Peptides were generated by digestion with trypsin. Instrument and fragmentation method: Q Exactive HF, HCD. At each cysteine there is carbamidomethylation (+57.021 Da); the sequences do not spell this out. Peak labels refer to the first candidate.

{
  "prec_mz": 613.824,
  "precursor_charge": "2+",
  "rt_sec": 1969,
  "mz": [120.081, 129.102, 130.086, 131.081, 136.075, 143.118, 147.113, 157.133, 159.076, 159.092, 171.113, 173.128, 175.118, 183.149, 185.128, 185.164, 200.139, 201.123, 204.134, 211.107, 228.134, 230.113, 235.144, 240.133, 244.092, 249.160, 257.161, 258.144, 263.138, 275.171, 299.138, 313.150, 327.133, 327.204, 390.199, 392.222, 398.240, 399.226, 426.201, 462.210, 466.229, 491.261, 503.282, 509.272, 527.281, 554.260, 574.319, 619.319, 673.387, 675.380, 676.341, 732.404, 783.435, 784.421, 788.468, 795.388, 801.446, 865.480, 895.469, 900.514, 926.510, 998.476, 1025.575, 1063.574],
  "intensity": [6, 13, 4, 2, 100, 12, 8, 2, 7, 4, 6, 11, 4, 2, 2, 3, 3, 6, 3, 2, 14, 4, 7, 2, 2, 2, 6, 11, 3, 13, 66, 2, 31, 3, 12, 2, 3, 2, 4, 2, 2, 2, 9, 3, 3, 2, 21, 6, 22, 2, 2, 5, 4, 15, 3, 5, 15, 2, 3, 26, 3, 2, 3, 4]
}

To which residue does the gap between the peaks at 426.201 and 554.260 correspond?
Gap 128.059: glutamine (Q), residue mass 128.059.

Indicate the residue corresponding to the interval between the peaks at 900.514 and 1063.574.
Difference 163.060, in line with tyrosine (Y) (residue mass 163.063).

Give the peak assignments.
147.113 is y1+ +K | 275.171 is y2+ +Q | 390.199 is y3+ +D | 503.282 is y4+ +L | 574.319 is y5+ +A | 673.387 is y6+ +V | 801.446 is y7+ +Q | 900.514 is y8+ +V | 1063.574 is y9+ +Y | 327.133 is b2+ +YY | 426.201 is b3+ +V | 554.260 is b4+ +Q | 129.102 is y1-H2O+ | 130.086 is y1-NH3+ | 257.161 is y2-H2O+ | 258.144 is y2-NH3+ | 783.435 is y7-H2O+ | 784.421 is y7-NH3+ | 392.222 is y7-H2O++ | 299.138 is a2+ | 143.118 is internal-VA-CO | 157.133 is internal-AL-CO | 171.113 is internal-VA | 185.128 is internal-AL | 200.139 is internal-VQ-CO | 228.134 is internal-VQ | 235.144 is internal-YV-CO | 244.092 is internal-DQ | 263.138 is internal-YV | 327.204 is internal-VQV | 398.240 is internal-VQVA | 399.226 is internal-VALD | 136.075 is immonium Y

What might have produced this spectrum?
YYVQVALDQK, confident

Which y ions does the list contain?
y1, y2, y3, y4, y5, y6, y7, y8 and y9.